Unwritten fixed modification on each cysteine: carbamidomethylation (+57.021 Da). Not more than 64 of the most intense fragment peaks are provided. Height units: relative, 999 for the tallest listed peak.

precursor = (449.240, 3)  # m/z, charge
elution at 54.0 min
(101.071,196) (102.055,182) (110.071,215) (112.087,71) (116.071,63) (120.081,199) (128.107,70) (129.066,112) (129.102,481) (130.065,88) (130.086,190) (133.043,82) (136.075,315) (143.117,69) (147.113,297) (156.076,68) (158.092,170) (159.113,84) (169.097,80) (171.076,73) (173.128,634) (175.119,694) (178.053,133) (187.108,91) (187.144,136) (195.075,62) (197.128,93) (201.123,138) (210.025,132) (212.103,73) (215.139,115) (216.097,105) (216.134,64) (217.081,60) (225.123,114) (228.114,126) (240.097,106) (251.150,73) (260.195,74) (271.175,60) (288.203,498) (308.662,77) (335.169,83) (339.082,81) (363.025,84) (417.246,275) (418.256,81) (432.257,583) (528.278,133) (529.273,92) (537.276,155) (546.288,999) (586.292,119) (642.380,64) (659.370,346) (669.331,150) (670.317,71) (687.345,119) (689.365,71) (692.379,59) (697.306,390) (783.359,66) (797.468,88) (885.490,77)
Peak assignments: y1 at 175.119; y2 at 288.203; y3 at 417.246; y4 at 546.288; y5 at 659.370; b2 at 216.134; b5 at 586.292; b6 at 687.345; y1-NH3 at 158.092; y2-NH3 at 271.175; y4-H2O at 528.278; b4-NH3++ at 228.114; b6-H2O at 669.331; b6-NH3 at 670.317; b6-H2O++ at 335.169; Imm-Q at 101.071; Imm-E at 102.055; Imm-R-NH3 at 112.087
Peptide: KSQQNTLEELR
Probability: 99%
Elemental formula: C55H96N18O21
Monoisotopic mass: 1344.6997 Da
Bonds covered: 7 of 10
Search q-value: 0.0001
Source protein: G protein-regulated inducer of neurite outgrowth 3 (Gprin3, Q8BWS5)
Stretches of unproven order: K1-S2, Q3-N5

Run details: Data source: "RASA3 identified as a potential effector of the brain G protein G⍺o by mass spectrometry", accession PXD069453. Material from Mus musculus was analysed. Recorded for this sample: material: whole brain lysate immunoprecipitate; treatment: anti-Gαo IP, GTPγS; dose: 100 µM nucleotide; extract: gel plug in-gel tryptic digest. Peptides were generated by digestion with trypsin. Mass spectrometer used: Q Exactive Plus.